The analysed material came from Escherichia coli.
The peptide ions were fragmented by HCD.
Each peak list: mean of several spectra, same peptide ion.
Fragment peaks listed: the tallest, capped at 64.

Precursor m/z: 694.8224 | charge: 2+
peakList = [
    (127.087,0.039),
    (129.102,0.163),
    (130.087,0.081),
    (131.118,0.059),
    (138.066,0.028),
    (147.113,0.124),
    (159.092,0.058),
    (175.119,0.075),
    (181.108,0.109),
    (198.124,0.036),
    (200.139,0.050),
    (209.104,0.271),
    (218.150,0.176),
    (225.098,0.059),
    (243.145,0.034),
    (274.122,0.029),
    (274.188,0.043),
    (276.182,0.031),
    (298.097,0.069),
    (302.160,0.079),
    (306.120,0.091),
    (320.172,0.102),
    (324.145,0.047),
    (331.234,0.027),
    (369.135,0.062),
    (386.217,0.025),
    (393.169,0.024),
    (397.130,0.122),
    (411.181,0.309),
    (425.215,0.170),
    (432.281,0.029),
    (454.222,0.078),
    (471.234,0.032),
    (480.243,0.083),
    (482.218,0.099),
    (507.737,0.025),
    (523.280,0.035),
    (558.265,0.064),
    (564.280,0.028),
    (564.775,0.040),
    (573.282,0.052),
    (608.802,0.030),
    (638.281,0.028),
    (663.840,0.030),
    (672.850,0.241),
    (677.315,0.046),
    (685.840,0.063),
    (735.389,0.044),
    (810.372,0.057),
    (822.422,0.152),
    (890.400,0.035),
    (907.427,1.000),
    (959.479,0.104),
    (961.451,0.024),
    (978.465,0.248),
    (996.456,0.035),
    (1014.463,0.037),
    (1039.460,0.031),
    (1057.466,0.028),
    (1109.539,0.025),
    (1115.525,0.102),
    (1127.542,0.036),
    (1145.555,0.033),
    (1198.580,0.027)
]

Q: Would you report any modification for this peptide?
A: Yes, as follows: carbamidomethylation on C2.

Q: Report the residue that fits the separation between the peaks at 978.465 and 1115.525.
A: The spacing comes out at 137.060. That corresponds to histidine (H), residue mass 137.059.

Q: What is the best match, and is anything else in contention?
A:
1) LC[+57.0215]HAPGNVDYSR (firm)

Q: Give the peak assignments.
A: 175.119 = y(1); 425.215 = y(3); 810.372 = y(7); 907.427 = y(8); 454.222 = y(8)^2+; 978.465 = y(9); 1115.525 = y(10); 558.265 = y(10)^2+; 638.281 = y(11)^2+; 274.122 = b(2); 411.181 = b(3); 482.218 = b(4); 890.400 = y(8)-17; 393.169 = b(3)-18; 181.108 = int. HA-28; 209.104 = int. HA; 298.097 = int. C[+57.0215]H; 369.135 = int. C[+57.0215]HA

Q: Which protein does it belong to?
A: Ribulokinase (araB, P08204), residues 134 to 145.

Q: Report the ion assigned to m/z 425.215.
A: m/z 425.215 is assigned as y(3), that is, the last 3 residues (YSR), charge 1+.

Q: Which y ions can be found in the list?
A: y1, y3, y7, y8, y9, y10 and y11.